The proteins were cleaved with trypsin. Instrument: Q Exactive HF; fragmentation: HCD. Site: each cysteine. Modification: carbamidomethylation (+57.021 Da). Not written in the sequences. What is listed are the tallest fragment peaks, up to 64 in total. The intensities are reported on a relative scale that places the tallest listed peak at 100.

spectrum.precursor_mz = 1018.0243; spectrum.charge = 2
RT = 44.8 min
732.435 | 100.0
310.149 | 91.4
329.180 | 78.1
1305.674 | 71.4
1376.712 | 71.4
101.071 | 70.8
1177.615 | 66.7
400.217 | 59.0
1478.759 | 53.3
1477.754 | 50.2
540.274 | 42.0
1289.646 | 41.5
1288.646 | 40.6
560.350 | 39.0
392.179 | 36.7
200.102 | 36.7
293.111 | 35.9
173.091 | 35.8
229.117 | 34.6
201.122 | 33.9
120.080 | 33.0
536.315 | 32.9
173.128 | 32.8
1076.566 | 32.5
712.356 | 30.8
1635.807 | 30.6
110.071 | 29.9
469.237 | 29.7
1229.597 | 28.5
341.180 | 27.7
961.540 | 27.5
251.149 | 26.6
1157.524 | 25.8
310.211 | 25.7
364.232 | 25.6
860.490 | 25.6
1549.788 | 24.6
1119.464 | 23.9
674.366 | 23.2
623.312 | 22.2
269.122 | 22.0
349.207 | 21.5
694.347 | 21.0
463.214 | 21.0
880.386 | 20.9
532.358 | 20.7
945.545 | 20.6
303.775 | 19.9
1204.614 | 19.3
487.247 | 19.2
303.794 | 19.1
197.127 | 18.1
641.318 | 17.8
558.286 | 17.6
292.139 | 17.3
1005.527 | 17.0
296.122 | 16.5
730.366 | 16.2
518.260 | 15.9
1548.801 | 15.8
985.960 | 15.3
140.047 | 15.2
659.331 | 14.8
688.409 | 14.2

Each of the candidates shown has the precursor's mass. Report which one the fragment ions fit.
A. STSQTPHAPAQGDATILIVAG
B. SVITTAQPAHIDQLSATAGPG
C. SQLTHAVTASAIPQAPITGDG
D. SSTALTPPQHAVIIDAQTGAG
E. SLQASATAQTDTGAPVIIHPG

Best fit: E
For the b and y ions, the match counts are 0 for A, 1 for B, 1 for C, 0 for D and 19 for E.

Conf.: secure, 99%
Explained peaks: 101.07 = Q immonium, 110.07 = H immonium, 173.09 = y(2)+, 173.13 = a(2)+, 197.13 = internal PV, 200.10 = internal QA, 201.12 = b(2)+, 251.15 = internal IH, 292.14 = y(3)-H2O+, 310.15 = y(3)+, 310.21 = internal PVI, 329.18 = b(3)+, 364.23 = internal IIH, 400.22 = b(4)+, 469.24 = b(5)-H2O+, 487.25 = b(5)+, 536.32 = y(5)+, 540.27 = b(6)-H2O+, 558.29 = b(6)+, 560.35 = internal PVIIH, 641.32 = b(7)-H2O+, 659.33 = b(7)+, 712.36 = b(8)-H2O+, 730.37 = b(8)+, 732.44 = y(7)+, 860.49 = y(9)+, 961.54 = y(10)+, 1076.57 = y(11)+, 1177.62 = y(12)+, 1288.65 = y(13)-NH3+, 1289.65 = y(13)-NH3+ iso1, 1305.67 = y(13)+, 1376.71 = y(14)+, 1477.75 = y(15)+, 1478.76 = y(15)+ iso1, 1548.80 = y(16)+